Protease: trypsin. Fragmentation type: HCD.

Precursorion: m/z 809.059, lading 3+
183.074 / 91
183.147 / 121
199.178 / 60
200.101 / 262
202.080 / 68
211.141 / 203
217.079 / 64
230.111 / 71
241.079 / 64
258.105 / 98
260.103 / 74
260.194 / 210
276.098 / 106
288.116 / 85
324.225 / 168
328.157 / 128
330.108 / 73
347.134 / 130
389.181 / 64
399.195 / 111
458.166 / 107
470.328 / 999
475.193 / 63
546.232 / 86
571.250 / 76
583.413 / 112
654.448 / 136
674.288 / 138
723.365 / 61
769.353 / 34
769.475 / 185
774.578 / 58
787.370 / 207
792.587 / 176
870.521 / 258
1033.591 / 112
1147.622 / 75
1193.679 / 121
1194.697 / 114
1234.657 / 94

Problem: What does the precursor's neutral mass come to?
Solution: 2424.155 Da, found by subtracting 1.00728 from the m/z and multiplying the difference by 3.

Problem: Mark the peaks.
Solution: 183.074 b2-17, 183.147 internal-LP-28, 200.101 b2, 202.080 internal-SN, 211.141 internal-LP, 217.079 internal-ES, 230.111 internal-QE-28, 258.105 internal-QE, 260.194 y2, 276.098 internal-M[Oxidation]Q, 288.116 internal-TDA, 324.225 internal-LPL, 328.157 b3, 347.134 internal-QAM[Oxidation], 389.181 internal-M[Oxidation]QL, 399.195 b4, 470.328 y4, 475.193 internal-QQAM[Oxidation], 546.232 b5, 583.413 y5, 654.448 y6, 674.288 b6, 769.353 b7-18, 769.475 y7, 787.370 b7, 870.521 y8, 1033.591 y9, 1147.622 y10, 1234.657 y11

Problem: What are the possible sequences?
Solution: AQQAM[Oxidation]QLM[Oxidation]QESNYTDALPLLK
Certainty: 90%
Close rivals: none found

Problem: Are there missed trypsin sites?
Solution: No missed cleavages.

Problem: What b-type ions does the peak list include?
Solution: b2, b3, b4, b5, b6 and b7.

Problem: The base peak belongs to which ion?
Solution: The peak at m/z 470.328 comes from y4, that is, the last 4 residues (PLLK), charge 1+.

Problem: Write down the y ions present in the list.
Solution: y2, y4, y5, y6, y7, y8, y9, y10 and y11.